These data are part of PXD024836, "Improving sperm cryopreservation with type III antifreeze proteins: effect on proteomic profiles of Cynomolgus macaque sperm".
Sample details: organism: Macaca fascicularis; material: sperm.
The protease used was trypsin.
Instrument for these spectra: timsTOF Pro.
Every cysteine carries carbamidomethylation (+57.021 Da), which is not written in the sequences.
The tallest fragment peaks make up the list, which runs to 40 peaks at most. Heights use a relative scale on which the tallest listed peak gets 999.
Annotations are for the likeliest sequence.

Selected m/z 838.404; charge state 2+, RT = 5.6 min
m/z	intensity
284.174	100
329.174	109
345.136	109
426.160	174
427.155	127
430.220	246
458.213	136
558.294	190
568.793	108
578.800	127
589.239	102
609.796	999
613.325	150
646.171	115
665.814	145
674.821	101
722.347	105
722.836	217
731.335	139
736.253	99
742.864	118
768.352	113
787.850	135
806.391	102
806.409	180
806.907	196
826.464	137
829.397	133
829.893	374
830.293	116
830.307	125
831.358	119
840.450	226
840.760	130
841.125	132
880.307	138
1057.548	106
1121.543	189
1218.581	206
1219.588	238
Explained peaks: 284.174 -> y2, 1121.543 -> y10, 1218.581 -> y11, 609.796 -> y11(2+), 731.335 -> y13(2+), 329.174 -> b3, 458.213 -> b4, 665.814 -> y12-17(2+), 722.347 -> y13-18(2+), 722.836 -> y13-17(2+), 430.220 -> a4, 829.397 -> parent-18(2+), 829.893 -> parent-17(2+), 345.136 -> int TNE, 1219.588 -> y11 13C
Sequences that fit:
#1 ITNEPPTGM(+15.99)HANLHK: 0.90
PTMs: oxidation on M9; Molecular formula: C71H114N22O23S; Theoretical neutral mass: 1674.8148 Da; Backbone bonds with an ion: 5 of 14; Residues whose order the peaks leave open: I1-T2, P6-L13, H14-K15